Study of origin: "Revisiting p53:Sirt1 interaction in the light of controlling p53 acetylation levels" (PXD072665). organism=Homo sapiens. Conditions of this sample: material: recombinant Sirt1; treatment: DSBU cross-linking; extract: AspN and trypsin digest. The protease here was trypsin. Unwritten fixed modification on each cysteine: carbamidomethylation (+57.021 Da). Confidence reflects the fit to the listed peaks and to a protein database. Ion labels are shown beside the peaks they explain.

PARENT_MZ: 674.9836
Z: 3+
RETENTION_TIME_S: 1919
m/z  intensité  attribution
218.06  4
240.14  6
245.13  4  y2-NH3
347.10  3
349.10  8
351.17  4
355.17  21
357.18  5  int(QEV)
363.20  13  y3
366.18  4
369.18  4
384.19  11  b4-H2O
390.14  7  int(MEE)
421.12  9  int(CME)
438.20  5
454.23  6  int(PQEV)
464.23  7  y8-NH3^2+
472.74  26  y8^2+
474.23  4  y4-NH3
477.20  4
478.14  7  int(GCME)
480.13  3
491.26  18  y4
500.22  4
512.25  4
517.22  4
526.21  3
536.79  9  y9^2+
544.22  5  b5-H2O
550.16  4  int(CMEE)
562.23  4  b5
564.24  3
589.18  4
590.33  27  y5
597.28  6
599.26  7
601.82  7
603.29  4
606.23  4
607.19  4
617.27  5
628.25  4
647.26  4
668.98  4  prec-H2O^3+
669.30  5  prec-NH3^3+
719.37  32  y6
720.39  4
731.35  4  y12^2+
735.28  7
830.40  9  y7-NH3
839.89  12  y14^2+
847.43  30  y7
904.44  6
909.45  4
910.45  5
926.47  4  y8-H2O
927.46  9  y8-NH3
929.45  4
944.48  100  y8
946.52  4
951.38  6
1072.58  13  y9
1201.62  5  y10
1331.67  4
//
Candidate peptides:
* ESKGCMEEKPQEVQTSR (confidence 0.99)
Precursor mass error: +7.1 ppm; Intensity explained: 69%; Backbone bonds with an ion: 10 of 16; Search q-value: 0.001; Protein match: NAD-dependent protein deacetylase sirtuin-1 (SIRT1, Q96EB6); Position in protein: 570-586; Organism: Homo sapiens